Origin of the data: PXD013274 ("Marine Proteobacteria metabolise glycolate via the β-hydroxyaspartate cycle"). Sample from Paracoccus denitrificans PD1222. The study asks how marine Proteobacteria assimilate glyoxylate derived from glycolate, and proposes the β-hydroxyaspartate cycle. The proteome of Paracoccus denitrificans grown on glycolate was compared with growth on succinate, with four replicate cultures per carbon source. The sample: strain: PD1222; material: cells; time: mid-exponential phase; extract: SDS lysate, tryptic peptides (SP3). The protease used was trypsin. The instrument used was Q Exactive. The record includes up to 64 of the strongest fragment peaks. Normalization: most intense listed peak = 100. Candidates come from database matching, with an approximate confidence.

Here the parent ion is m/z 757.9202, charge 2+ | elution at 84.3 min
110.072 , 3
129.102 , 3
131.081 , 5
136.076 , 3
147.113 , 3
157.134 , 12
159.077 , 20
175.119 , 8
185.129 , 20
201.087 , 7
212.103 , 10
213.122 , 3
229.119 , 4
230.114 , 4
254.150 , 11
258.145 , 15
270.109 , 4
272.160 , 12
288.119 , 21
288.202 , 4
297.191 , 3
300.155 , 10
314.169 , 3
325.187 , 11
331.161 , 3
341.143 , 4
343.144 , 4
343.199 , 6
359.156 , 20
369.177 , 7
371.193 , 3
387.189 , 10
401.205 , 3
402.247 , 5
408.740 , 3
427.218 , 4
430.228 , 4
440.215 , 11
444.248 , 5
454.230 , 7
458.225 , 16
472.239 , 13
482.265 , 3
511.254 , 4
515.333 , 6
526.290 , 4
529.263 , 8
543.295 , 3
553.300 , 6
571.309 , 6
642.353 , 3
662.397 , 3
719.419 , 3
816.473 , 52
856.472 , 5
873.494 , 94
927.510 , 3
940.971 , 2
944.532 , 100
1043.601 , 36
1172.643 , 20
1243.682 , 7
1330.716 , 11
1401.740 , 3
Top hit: IASAEVAGPGFLNLR 99%
Modified residues: none | Monoisotopic mass: 1513.8253 Da | Mass error: +0.4 ppm | Share of listed intensity explained: 84% | Cleavages seen: 14 of 14 | From protein: Arginine--tRNA ligase (argS, A1B373) | Protein positions: 79-93 | Precursor neutral mass: 1513.826 Da | Order not fixed by the main ion series: none
Fragment assignments:
y1: 175.119
y2: 288.202
y3: 402.247
y4: 515.333
y5: 662.397
y6: 719.419
y7: 816.473
y7 2+: 408.740
y8: 873.494
y9: 944.532
y10: 1043.601
y11: 1172.643
y12: 1243.682
y13: 1330.716
y14: 1401.740
b2: 185.129
b3: 272.160
b4: 343.199
b5: 472.239
b6: 571.309
b7: 642.353
y8-NH3: 856.472
y9-NH3: 927.510
b3-H2O: 254.150
b4-H2O: 325.187
b5-H2O: 454.230
b6-H2O: 553.300
a2: 157.134
a5: 444.248
int(AS-CO): 131.081
int(AS): 159.077
int(AE): 201.087
int(GPG): 212.103
int(EV): 229.119
int(ASA): 230.114
int(SAE-H2O): 270.109
int(SAE): 288.119
int(AEV): 300.155
int(ASAE): 359.156
int(AEVA): 371.193
int(SAEV): 387.189